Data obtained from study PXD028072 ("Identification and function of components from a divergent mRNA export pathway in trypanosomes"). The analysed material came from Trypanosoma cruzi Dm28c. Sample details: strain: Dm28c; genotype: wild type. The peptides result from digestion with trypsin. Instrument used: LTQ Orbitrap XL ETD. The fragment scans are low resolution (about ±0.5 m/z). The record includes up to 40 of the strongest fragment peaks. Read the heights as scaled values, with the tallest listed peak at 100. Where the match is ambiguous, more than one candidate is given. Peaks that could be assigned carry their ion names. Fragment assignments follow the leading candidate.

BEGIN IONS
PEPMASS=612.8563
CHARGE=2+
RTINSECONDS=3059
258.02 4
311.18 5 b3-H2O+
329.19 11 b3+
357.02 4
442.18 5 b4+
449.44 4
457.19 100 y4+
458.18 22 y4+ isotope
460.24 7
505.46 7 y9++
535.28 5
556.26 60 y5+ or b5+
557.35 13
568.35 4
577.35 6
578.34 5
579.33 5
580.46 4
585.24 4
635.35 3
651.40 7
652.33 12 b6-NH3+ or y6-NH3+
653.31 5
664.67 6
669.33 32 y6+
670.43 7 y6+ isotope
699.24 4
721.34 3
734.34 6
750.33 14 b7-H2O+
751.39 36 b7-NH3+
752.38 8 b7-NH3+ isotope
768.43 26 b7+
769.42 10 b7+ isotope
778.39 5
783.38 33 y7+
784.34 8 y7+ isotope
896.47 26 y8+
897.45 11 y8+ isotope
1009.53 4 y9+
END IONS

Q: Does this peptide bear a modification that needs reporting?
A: No, there is none to report.

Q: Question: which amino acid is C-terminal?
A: Residue: arginine (R).

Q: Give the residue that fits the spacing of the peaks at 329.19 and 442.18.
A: Gap: 112.99 | Match: leucine or isoleucine (L/I) | Residue mass: 113.08

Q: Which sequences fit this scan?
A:
1. NTILNIVPQGR (confidence 0.99)